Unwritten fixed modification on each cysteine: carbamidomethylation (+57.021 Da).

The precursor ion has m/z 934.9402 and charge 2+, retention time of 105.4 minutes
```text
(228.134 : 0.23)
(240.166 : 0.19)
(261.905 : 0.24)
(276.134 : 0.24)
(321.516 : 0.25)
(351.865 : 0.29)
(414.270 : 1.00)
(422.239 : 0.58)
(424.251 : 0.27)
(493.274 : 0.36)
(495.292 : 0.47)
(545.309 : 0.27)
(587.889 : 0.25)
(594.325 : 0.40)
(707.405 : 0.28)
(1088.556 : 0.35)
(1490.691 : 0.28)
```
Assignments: y4 = 414.27; y5 = 545.31; y10 = 1088.56
Shortlist:
  SYQCELTVDDIMPAVK: 60%
  another sequence or form: 40%
Neutral mass: 1867.866 Da

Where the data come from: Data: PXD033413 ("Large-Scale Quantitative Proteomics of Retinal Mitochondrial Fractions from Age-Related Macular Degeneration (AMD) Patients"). Taxonomy: Homo sapiens. Sample details: material: retinal pigment epithelium, organelle-enriched fraction; clinical group: no AMD (Minnesota Grading System stage 1). Protein digestion was performed with trypsin. The measurements were made on Orbitrap Fusion Lumos.